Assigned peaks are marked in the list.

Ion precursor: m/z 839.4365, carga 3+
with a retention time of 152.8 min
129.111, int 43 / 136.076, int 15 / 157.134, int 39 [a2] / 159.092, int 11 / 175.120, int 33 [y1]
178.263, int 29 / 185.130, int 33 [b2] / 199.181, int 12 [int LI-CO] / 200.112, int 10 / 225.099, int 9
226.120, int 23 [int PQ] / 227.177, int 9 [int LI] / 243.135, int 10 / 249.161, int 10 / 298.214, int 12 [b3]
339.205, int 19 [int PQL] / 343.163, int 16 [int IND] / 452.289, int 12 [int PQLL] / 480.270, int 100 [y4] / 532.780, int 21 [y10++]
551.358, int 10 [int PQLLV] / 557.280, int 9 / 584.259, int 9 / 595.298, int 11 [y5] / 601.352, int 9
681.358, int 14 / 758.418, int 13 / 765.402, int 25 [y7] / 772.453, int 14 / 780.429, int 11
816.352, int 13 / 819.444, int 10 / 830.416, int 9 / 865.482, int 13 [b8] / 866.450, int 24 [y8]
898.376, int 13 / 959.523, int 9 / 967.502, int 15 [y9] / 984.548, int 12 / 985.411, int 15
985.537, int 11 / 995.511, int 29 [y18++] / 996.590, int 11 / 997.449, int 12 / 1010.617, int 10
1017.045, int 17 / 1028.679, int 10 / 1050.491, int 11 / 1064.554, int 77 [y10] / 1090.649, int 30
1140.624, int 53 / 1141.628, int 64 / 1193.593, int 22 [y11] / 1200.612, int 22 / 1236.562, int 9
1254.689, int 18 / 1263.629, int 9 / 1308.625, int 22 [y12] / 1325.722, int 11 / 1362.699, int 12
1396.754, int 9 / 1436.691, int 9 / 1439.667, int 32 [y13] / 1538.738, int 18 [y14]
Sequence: ALINDPQLLVMDEPTTGLDPHAR
Est. probability: 99%
Other possibilities: n/a
Chemical formula: C109H178N30O36S; Intensity explained: 50%; Backbone bonds with an ion: 15 of 22; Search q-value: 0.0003; Protein match: Nod factor export ATP-binding protein I (nodI, Q8KLG1); Position in protein: 162-184; Organism: Rhizobium etli; Precursor neutral mass: 2515.288 Da; Residues the ladder does not order: A1-L2, N4-D5, P6-L8, G17-L18, P20-A22

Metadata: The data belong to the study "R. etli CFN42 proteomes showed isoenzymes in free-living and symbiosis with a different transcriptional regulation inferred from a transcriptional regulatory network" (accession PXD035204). The sample derives from Rhizobium etli CFN 42. Experimental condition: strain: CFN42; material: bacteroids from root nodules; setting: symbiosis with Phaseolus vulgaris; time: 18 days post-inoculation. Cleaved with trypsin. The fragmentation method was HCD, and the measurements were made on LTQ.